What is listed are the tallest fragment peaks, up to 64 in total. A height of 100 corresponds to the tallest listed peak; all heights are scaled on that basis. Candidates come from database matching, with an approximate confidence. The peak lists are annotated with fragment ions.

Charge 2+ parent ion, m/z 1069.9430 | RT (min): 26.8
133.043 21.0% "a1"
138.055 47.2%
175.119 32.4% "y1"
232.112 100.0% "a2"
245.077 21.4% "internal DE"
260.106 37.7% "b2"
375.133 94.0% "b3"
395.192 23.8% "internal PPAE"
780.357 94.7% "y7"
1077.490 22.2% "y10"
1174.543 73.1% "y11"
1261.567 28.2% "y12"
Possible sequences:
1. C(+57.02)VDVDEC(+57.02)SPPAEPC(+57.02)GPGHR: 0.90
Modified residues: carbamidomethylation on C1, carbamidomethylation on C7 and carbamidomethylation on C14 | Calculated monoisotopic mass: 2137.8616 Da | Matched intensity: 92% | Source protein: Fibulin-1 (FBLN1, A0A3Q2GXX5) | Protein's organism: Equus caballus

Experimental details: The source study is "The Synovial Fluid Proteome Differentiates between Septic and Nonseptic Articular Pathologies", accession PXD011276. organism=Equus caballus. Proteolytic enzyme: trypsin. Recorded on Q Exactive.